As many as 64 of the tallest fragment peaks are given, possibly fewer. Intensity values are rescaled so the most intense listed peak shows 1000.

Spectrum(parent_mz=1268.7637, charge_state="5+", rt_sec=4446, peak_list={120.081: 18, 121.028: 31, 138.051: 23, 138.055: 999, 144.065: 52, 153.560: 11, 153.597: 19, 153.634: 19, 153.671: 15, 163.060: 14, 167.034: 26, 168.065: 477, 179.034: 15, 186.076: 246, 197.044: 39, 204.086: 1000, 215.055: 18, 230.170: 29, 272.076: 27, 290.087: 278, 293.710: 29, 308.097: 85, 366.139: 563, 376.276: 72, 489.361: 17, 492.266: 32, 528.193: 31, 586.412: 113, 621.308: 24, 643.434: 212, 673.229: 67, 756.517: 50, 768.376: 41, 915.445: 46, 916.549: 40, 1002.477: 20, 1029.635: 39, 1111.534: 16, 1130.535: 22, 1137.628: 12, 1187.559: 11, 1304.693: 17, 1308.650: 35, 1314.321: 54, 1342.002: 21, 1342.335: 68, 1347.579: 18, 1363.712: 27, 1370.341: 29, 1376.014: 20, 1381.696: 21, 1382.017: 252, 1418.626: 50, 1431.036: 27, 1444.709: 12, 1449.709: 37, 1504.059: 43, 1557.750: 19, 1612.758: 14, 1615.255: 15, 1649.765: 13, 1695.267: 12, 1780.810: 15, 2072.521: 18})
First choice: [+229.1629]-FDEFFSQGC[+57.0215]APGYEK[+229.1629]N[+2398.8151]STLC[+57.0215]DLC[+57.0215]IGPLK[+229.1629] (0.90)
Elemental formula: C257[13C]12H419N44[15N]3O120S3; Monoisotopic mass: 6338.7605 Da; Bond coverage: 18 of 27; Precursor neutral mass: 6338.782 Da
Identified fragments: 204.086 = HexNAc, 138.055 = HexNAc fragment, 366.139 = HexHexNAc, 168.065 = HexNAc-2H2O, 290.087 = NeuGc-H2O, 1382.017 = Y1³⁺, 186.076 = HexNAc-H2O, 643.434 = y4, 586.412 = y3, 308.097 = NeuGc, 376.276 = y1, 1314.321 = Y0³⁺, 144.065 = HexNAc fragment, 756.517 = y5, 1418.626 = b10, 915.445 = b5, 768.376 = b4, 916.549 = y6, 1029.635 = y7, 1449.709 = Y2³⁺, 492.266 = b2, 528.193 = Hex2HexNAc, 230.170 = intact tag, 293.710 = y3²⁺, 621.308 = b3, 1130.535 = b7, 1002.477 = b6, 1557.750 = Y4³⁺, 2072.521 = Y1²⁺, 120.081 = F immonium, 1347.579 = b9, 1304.693 = y9, 489.361 = y2, 1111.534 = b15²⁺, 1649.765 = b24²⁺, 1187.559 = b8

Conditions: The sample was taken from Mus musculus. Recorded for this sample: strain: C57BL/6N; sex: male and female mixed in TMT set. The enzyme used for digestion was trypsin. Peptides were fragmented with HCD and the spectra were recorded on Orbitrap Exploris 240.